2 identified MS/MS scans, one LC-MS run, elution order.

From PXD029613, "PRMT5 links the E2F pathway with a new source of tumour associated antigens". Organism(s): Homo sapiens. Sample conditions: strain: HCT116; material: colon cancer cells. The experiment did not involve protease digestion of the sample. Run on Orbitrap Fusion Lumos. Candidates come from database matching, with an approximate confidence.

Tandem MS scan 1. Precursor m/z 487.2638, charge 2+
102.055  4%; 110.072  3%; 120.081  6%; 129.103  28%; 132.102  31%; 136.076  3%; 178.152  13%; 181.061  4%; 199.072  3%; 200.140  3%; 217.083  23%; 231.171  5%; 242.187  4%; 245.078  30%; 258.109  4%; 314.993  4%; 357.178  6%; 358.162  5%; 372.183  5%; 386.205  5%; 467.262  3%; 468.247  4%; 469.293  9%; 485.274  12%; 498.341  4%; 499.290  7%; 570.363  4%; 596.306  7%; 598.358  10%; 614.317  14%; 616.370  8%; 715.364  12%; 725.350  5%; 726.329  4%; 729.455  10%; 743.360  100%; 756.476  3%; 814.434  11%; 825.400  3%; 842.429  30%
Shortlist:
1. DELKQEVI (high)
Identified fragments:
743.36 b6
132.10 y1
245.08 b2
842.43 b7
217.08 a2
614.32 b5
715.36 a6
485.27 internal KQEV
814.43 a7
598.36 y5-H2O
729.46 y6
616.37 y5
596.31 b5-H2O
499.29 internal ELKQ
357.18 internal QEV
231.17 y2
372.18 b6 2+
358.16 b3
725.35 b6-H2O
386.21 internal KQE
102.06 immonium E
242.19 internal LK
468.25 b4-H2O
258.11 internal QE
726.33 b6-NH3
825.40 b7-NH3

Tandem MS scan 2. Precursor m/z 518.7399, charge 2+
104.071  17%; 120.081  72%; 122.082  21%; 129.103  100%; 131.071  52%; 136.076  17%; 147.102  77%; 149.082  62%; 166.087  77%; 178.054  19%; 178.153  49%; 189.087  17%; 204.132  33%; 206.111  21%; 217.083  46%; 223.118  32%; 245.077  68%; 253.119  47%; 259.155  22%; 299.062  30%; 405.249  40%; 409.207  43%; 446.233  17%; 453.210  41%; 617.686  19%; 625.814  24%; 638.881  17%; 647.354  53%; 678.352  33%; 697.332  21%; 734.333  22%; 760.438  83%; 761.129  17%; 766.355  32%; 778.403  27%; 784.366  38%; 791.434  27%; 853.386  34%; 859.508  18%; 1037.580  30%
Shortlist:
1. VEHSPFSSF (high)
Identified fragments:
166.09 y1
120.08 immonium F
253.12 y2
453.21 b4
784.37 b7
853.39 b8-H2O
766.36 b7-H2O
697.33 b6